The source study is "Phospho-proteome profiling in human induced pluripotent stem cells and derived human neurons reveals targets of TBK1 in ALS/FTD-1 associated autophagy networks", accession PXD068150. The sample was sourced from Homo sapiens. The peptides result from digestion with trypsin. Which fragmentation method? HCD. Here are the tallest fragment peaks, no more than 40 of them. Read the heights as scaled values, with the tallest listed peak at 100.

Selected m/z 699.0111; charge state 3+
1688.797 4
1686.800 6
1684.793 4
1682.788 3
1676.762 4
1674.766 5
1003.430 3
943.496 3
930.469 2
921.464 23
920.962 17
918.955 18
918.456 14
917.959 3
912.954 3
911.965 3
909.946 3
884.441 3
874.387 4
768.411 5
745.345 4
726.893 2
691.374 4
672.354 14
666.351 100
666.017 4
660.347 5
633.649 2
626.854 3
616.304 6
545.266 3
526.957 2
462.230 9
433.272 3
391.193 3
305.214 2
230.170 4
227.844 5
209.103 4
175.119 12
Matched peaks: 666.351: parent-H3PO4^3, 175.119: y1, 462.230: y4, 616.304: y6-H3PO4, 768.411: b8-H3PO4^2, 745.345: y7-H3PO4, 691.374: b6^2, 874.387: y8-H3PO4, 545.266: y5-H3PO4, 911.965: b11-H3PO4^2, 391.193: y3, 1003.430: y9-H3PO4, 626.854: b5^2, 433.272: b1, 305.214: tag ion, 726.893: b7^2
Best hit: (+304.21)-QK(+304.21)EEEEAT(+79.97)ASER (secure, 99%)
Modifications: a TMTpro tag on the N-terminus, a TMTpro tag on K2 and phosphorylation on T8
Formula: C71[13C]14H142N19[15N]4O35P
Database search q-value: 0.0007
Organism: Homo sapiens
Observed mass: 2094.011 Da
Order not fixed by the main ion series: K2-E5, S10-E11